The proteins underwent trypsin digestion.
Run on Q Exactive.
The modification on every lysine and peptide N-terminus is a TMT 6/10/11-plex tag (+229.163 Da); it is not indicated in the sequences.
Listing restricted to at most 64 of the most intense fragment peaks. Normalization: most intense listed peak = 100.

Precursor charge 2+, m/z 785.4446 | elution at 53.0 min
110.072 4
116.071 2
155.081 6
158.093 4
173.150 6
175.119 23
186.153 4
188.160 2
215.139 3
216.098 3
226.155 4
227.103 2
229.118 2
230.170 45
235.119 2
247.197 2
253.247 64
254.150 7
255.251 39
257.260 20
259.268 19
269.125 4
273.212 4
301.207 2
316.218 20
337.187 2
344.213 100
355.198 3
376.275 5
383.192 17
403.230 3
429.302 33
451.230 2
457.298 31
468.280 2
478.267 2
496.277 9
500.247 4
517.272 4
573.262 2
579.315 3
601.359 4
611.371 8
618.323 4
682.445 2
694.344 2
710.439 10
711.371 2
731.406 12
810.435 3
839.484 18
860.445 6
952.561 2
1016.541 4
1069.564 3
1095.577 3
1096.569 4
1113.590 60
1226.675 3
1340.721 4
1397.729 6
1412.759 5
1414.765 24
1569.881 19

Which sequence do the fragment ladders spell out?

The 2+ precursor ion, m/z 785.4446, has neutral mass 1568.875 Da.

Stepping through the y ions from the C-terminus, beginning from water plus a proton (19.018):
y1 175.119: +156.101 = R
y3 403.230: +228.111 = maybe D + L/I, or E + V, or M + P; order not shown
y4 517.272: +114.042 = N
y5 618.323: +101.051 = T
y6 731.406: +113.083 = L/I
y7 860.445: +129.039 = E
y ion 1016.541: +156.096 = maybe R, or G + V; order not shown
y ion 1113.590: +97.049 = P
y ion 1226.675: +113.085 = L/I
What remains between the final y ion and the whole peptide (MH+)? 343.21 = N with the terminal +229.16

b-ion series, N-terminus onward, starting at 1.007 (a proton):
b1 344.213: +343.206 = N with the terminal +229.16
b2 457.298: +113.085 = L/I
b4 611.371: +154.073 = maybe G + P; order not shown
b5 710.439: +99.068 = V
b6 839.484: +129.045 = E
b7 952.561: +113.077 = L/I

Across the two ladders, b 611.371 to the complement of y 1016.541: 57.02 = G

That gives NLPGVELTN<228.111>R; these steps do not settle the rest. Leu and Ile weigh the same, so both are written L.

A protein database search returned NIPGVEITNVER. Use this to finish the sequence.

228.111 = VE (calculated 228.111)
Calculated mass 1568.873 Da; observed 1568.875 Da.

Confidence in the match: 0.99
Ions assigned:
* 155.081 = PG internal
* 158.093 = y1-NH3
* 175.119 = y1
* 215.139 = IT internal
* 216.098 = TN internal
* 229.118 = VE internal
* 230.170 = cleaved tag
* 254.150 = PGV internal
* 316.218 = a1
* 344.213 = b1
* 383.192 = PGVE internal
* 403.230 = y3
* 429.302 = a2
* 457.298 = b2
* 496.277 = PGVEI internal
* 500.247 = y4-NH3
* 517.272 = y4
* 611.371 = b4
* 618.323 = y5
* 682.445 = a5
* 710.439 = b5
* 731.406 = y6
* 839.484 = b6
* 860.445 = y7
* 952.561 = b7
* 1016.541 = y9
* 1095.577 = y10-H2O
* 1096.569 = y10-NH3
* 1113.590 = y10
* 1226.675 = y11
* 1569.881 = p